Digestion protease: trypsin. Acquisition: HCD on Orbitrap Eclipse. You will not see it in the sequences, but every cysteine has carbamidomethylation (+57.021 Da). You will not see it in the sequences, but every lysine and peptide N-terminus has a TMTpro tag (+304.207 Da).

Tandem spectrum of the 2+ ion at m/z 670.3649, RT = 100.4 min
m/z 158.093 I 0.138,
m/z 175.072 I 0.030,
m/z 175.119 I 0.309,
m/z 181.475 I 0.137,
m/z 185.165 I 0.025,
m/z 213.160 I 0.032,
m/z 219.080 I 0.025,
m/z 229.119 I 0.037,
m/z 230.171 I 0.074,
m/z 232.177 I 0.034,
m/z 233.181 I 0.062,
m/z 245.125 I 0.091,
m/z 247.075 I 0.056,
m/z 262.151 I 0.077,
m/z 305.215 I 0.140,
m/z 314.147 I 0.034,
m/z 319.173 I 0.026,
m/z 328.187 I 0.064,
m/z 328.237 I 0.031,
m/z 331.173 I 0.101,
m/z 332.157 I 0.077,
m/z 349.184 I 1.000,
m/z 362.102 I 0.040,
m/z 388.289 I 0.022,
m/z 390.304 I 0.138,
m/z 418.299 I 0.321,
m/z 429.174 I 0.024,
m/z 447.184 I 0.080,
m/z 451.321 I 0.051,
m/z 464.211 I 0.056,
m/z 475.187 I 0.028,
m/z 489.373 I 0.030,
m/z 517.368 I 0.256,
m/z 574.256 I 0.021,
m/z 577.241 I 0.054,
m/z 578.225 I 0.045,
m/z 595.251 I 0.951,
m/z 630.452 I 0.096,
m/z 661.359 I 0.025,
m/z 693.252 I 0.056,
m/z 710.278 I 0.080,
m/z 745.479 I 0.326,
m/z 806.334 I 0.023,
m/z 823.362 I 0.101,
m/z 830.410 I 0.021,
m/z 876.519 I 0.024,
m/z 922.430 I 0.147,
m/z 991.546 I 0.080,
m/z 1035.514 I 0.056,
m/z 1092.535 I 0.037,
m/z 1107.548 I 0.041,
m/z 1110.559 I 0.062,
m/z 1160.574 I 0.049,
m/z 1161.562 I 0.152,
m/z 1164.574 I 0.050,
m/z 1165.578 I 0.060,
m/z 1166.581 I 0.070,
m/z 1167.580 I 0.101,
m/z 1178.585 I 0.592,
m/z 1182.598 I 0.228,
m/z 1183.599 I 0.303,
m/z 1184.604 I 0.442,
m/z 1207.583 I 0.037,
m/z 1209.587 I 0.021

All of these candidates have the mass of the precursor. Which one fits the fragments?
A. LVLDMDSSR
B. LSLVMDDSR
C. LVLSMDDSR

The answer is A. b and y ions that find a matching peak: 14 for A, 4 for B and 8 for C.

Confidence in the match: 0.99
Peak identities: 349.184 (y3) | 595.251 (y5) | 745.479 (b4) | 418.299 (b1) | 175.119 (y1) | 517.368 (b2) | 922.430 (y8) | 305.215 (cleaved tag) | 158.093 (y1-NH3) | 390.304 (a1) | 823.362 (y7) | 331.173 (y3-H2O) | 630.452 (b3) | 245.125 (y2-NH3) | 710.278 (y6) | 991.546 (b6) | 447.184 (y4-NH3) | 332.157 (y3-NH3) | 262.151 (y2) | 328.187 (int(VLD)) | 693.252 (y6-NH3) | 464.211 (y4) | 247.075 (int(DM)) | 577.241 (y5-H2O) | 578.225 (y5-NH3) | 362.102 (int(DMD)) | 229.119 (int(LD)) | 213.160 (int(VL)) | 489.373 (a2) | 175.072 (int(SS)) | 475.187 (int(LDMD)) | 185.165 (int(VL-CO)) | 219.080 (int(DM-CO)) | 661.359 (precursor-H2O++) | 876.519 (b5) | 806.334 (y7-NH3)